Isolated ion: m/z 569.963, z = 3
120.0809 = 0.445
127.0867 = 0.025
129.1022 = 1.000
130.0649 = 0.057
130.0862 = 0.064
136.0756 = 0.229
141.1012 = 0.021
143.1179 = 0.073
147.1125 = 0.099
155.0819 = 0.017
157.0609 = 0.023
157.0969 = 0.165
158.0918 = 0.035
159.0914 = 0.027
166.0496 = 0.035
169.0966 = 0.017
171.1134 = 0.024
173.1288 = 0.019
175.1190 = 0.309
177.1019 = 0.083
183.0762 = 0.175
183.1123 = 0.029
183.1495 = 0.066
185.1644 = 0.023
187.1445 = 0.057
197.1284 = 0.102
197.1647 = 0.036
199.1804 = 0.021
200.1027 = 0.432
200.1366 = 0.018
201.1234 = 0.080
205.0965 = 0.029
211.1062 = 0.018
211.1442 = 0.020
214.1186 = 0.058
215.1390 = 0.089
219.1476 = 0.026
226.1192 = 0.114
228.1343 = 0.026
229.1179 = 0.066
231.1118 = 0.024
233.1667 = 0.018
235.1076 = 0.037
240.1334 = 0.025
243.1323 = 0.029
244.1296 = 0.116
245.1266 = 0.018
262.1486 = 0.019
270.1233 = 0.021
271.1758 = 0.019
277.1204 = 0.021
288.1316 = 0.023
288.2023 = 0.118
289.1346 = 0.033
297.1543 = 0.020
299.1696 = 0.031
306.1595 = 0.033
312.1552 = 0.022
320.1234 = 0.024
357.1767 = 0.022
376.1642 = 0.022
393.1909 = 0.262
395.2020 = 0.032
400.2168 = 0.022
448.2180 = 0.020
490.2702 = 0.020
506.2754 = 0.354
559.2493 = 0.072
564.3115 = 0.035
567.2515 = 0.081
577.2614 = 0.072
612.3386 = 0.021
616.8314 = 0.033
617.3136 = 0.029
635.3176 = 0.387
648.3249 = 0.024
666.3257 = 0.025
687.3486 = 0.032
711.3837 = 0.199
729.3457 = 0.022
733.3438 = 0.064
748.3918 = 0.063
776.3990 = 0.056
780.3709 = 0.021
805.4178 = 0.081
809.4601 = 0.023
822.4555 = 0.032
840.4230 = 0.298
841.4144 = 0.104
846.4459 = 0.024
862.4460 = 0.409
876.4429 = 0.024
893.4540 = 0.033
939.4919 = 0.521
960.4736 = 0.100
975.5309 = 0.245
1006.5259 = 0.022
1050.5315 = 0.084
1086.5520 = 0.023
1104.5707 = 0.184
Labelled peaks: 129.1022 [a2] | 120.0809 [immonium F] | 862.4460 [y8] | 635.3176 [y5] | 506.2754 [y4] | 175.1190 [y1] | 393.1909 [y3] | 975.5309 [y9] | 1104.5707 [y10] | 157.0969 [b2] | 244.1296 [int(DK)] | 960.4736 [b10] | 215.1390 [int(EL-CO)] | 177.1019 [int(GF-CO)] | 805.4178 [y7] | 201.1234 [int(IS)] | 143.1179 [int(LG-CO)] | 733.3438 [b7] | 748.3918 [y6] | 214.1186 [b3] | 776.3990 [y14^2] | 158.0918 [y1-NH3] | 616.8314 [y11^2] | 306.1595 [y2] | 289.1346 [y2-NH3] | 243.1323 [int(EL)] | 205.0965 [int(GF)] | 183.1123 [int(IS-H2O)] | 617.3136 [y5-H2O] | 228.1343 [int(LGG)] | 320.1234 [int(GFD)] | 846.4459 [b8] | 171.1134 [int(LG)] | 1086.5520 [y10-H2O] | 376.1642 [y3-NH3] | 357.1767 [int(ELGG)] | 448.2180 [int(GFDK)] | 173.1288 [int(IS-CO)] | 245.1266 [y4-NH3^2]
Sequence: GVGFDKELGGLEISMR
Confidence: 99%
Lower-ranked matches: -
Mods: none
Molecular formula: C74H122N20O24S
Explained intensity: 56%
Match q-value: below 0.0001
Organism: Dreissena polymorpha
Precursor neutral mass: 1706.867 Da
Order taken from the database: G1-V2, F4-D5
Probable second peptide in the scan: AQVEFFELR [z=2] - 200.1027 [b2] | 288.2023 [y2] | 299.1696 [b3] | 564.3115 [y4] | 711.3837 [y5] | 840.4230 [y6] | 939.4919 [y7]

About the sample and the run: The biological source of the sample is Dreissena polymorpha. Proteolysis was carried out with trypsin. The measurements were made on Q Exactive.